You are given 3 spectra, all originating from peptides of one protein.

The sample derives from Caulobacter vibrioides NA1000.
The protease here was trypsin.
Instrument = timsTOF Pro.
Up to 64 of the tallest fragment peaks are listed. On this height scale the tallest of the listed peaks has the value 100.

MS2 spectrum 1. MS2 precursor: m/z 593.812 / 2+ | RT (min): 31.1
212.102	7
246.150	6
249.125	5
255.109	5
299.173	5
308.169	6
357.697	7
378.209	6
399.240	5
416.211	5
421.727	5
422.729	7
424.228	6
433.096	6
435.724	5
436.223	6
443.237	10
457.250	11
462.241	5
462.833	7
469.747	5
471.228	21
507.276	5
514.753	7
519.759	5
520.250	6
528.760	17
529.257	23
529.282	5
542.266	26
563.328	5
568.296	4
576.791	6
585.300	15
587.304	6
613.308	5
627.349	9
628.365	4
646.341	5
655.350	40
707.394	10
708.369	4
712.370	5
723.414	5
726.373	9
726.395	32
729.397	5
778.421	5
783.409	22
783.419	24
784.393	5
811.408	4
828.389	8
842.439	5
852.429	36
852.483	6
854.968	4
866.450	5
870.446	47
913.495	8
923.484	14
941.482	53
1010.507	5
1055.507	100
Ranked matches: {"YGLHAIAGSANI": 0.99}
Fragment matches: 308.169 (int GLH) | 435.724 (b(9) 2+) | 443.237 (a(4)) | 462.241 (b(10)-H2O 2+) | 471.228 (b(4)) | 519.759 (b(11)-NH3 2+) | 542.266 (b(5)) | 585.300 (prec-NH3 2+) | 627.349 (y(7)-H2O) | 655.350 (b(6)) | 708.369 (b(7)-H2O) | 726.395 (b(7)) | 783.419 (b(8)) | 852.429 (b(9)-H2O) | 870.446 (b(9)) | 923.484 (b(10)-H2O) | 941.482 (b(10)) | 1055.507 (b(11))

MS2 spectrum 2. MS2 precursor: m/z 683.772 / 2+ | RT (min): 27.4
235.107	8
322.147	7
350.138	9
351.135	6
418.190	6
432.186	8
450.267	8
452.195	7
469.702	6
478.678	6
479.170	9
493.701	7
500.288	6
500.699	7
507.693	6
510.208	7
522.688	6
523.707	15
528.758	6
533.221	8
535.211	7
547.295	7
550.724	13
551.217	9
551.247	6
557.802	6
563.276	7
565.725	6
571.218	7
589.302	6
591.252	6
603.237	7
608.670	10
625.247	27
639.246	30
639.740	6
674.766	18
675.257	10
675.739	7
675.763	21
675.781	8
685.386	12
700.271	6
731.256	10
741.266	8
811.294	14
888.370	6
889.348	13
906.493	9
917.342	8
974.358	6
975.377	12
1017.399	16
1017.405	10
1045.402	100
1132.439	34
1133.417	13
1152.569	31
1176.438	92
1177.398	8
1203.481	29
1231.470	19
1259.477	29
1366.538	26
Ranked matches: {"YADEDHWGAMTA": 0.99}
Fragment matches: 235.107 (b(2)) | 322.147 (y(3)) | 350.138 (b(3)) | 432.186 (y(5)-H2O) | 478.678 (b(8)-H2O 2+) | 479.170 (b(4)) | 639.246 (b(11) 2+) | 674.766 (prec-H2O 2+) | 675.257 (prec-NH3 2+) | 731.256 (b(6)) | 888.370 (y(8)) | 889.348 (a(7)) | 917.342 (b(7)) | 974.358 (b(8)) | 1017.405 (y(9)) | 1045.402 (b(9)) | 1132.439 (y(10)) | 1176.438 (b(10)) | 1203.481 (y(11)) | 1259.477 (b(11)-H2O) | 1366.538 (prec)

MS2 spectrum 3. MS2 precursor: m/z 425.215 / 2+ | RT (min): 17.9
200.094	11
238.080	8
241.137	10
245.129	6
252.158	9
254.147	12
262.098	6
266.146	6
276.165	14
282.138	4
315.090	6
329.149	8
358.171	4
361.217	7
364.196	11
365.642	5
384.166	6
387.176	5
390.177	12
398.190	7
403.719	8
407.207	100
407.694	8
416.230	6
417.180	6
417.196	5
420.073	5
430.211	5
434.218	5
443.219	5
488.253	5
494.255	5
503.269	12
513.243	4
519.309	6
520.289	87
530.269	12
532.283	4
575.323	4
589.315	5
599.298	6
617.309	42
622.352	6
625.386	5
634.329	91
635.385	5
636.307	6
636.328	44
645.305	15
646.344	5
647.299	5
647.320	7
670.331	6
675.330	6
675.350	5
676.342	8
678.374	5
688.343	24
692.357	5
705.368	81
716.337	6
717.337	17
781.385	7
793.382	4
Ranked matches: {"GSANIMTR": 0.99}
Fragment matches: 245.129 (int IM) | 276.165 (y(2)) | 390.177 (y(3)-NH3) | 407.207 (y(3)) | 430.211 (int ANIM) | 443.219 (b(5)) | 503.269 (y(4)-NH3) | 520.289 (y(4)) | 617.309 (y(5)-NH3) | 634.329 (y(5)) | 688.343 (y(6)-NH3) | 705.368 (y(6))

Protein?
TonB-dependent receptor (CCNA_01859, A0A0H3C8C8).

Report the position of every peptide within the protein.
YGLHAIAGSANI (155-166), GSANIMTR (162-169), YADEDHWGAMTA (325-336).

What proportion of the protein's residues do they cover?
They cover 4% of the protein, 27 of its 677 residues.